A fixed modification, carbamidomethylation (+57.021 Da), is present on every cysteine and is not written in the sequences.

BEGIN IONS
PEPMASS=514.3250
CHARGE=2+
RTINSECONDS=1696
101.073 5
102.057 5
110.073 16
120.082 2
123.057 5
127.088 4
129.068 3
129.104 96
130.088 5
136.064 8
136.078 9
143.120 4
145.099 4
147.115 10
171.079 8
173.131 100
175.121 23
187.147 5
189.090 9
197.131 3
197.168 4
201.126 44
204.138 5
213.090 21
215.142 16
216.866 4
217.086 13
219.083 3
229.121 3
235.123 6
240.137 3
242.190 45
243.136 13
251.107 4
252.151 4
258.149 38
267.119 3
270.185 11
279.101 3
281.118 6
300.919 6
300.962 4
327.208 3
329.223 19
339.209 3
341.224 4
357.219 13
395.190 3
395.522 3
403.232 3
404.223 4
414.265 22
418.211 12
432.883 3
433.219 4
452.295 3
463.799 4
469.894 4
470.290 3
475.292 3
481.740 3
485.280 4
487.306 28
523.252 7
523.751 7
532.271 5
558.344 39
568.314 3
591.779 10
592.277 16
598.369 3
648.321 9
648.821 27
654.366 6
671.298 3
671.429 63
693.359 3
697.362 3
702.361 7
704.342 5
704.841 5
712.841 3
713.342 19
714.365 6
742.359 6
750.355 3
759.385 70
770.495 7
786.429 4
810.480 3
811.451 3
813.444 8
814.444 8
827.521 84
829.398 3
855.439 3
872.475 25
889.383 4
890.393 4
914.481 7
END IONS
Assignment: TVGVIAPSKR (prob. 99%)
Modifications: none; Formula: C45H82N14O13; Precursor mass error: +16.4 ppm; Share of listed intensity explained: 42%; Bonds covered: 7 of 9
Matched peaks: y1 +R = 175.121, y4 +PSK = 487.306, y5 +A = 558.344, y6 +I = 671.429, y7 +V = 770.495, y8 +G = 827.521, y8^2+ = 414.265, y9^2+ +V = 463.799, b2 +TV = 201.126, b3 +G = 258.149, b4 +V = 357.219, b3-H2O = 240.137, b4-H2O = 339.209, b5-H2O = 452.295, a2 = 173.131, a4 = 329.223, int GVI = 270.185, int GVIA = 341.224

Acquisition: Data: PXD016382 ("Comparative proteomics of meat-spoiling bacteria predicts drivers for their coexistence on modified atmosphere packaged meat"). Conditions of this sample: material: bacterial cells; medium: meat simulation medium; time: exponential growth phase. Protease for the digest: trypsin. Acquired on Q Exactive HF-X with HCD.